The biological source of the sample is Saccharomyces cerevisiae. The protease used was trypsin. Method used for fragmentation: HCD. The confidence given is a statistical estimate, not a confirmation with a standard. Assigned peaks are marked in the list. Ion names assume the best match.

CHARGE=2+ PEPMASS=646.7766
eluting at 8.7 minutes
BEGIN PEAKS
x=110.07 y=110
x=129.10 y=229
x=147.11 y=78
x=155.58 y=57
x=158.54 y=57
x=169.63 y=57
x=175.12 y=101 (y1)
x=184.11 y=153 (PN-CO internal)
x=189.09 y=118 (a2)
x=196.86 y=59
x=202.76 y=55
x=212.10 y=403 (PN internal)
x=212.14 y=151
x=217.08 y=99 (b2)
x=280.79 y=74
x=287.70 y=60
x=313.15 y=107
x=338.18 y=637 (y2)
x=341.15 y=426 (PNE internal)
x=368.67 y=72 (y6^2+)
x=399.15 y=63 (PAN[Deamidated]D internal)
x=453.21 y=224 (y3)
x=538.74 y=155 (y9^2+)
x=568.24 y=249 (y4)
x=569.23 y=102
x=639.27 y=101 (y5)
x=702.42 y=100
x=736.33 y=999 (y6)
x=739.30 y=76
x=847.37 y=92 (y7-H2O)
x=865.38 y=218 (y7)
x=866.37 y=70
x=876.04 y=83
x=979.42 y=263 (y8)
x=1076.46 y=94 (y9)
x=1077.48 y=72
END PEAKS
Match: TDPNEPAN[Deamidated]DYR, secure, 99%
PTMs: deamidation on N8; Theoretical neutral mass: 1291.5317 Da; Error: +5.4 ppm; Share of listed intensity explained: 74%; Bond coverage: 9 of 10; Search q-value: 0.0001; From protein: D-lactate dehydrogenase [cytochrome] 1, mitochondrial (DLD1, P32891); Position in protein: 577-587